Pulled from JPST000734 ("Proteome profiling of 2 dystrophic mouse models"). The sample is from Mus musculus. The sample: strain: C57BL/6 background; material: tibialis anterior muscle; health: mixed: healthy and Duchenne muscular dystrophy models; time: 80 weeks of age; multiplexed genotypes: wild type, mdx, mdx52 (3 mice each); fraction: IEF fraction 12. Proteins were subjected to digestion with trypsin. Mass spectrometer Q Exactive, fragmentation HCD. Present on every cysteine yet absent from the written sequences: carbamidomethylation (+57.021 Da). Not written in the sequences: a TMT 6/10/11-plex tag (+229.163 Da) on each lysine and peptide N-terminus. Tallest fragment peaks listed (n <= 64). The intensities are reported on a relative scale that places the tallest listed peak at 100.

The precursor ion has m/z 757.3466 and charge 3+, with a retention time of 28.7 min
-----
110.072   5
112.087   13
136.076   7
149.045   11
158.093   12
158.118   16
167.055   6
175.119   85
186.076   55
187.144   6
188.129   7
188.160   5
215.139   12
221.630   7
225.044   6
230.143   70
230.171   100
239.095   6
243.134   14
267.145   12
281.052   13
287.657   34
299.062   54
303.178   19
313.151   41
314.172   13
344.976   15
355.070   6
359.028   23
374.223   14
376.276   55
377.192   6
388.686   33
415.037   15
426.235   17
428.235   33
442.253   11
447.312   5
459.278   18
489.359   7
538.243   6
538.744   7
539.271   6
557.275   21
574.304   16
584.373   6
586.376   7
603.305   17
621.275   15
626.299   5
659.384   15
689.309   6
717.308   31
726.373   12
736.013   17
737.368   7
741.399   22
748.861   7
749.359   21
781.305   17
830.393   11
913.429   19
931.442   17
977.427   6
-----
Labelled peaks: 175.119 -> y1, 459.278 -> y3, 230.143 -> y3++, 574.304 -> y4, 287.657 -> y4++, 388.686 -> y6++, 538.243 -> y9++, 621.275 -> b3, 781.305 -> b4, 158.093 -> y1-NH3, 442.253 -> y3-NH3, 221.630 -> y3-NH3++, 557.275 -> y4-NH3, 428.235 -> b2-CH4SO, 717.308 -> b4-CH4SO, 830.393 -> b5-CH4SO, 931.442 -> b6-CH4SO, 977.427 -> b6-H2O, 736.013 -> p-CH4SO+++, 112.087 -> Imm-R-NH3, 230.171 -> whole tag, 538.744 -> y9++ isotope
Putative IDs: {"M(ox)DECLTISPSDSDDQRR": "90%"}
Formula: C86[13C]4H149N26[15N]O37S2
Precursor mass error: +1.1 ppm
Explained intensity: 48%
Cleavages seen: 7 of 16
Source protein: Ryanodine receptor 1 (Ryr1, E9PZQ0)
Location: 228-244
Species: Mus musculus
Specificity: one end was not made by the enzyme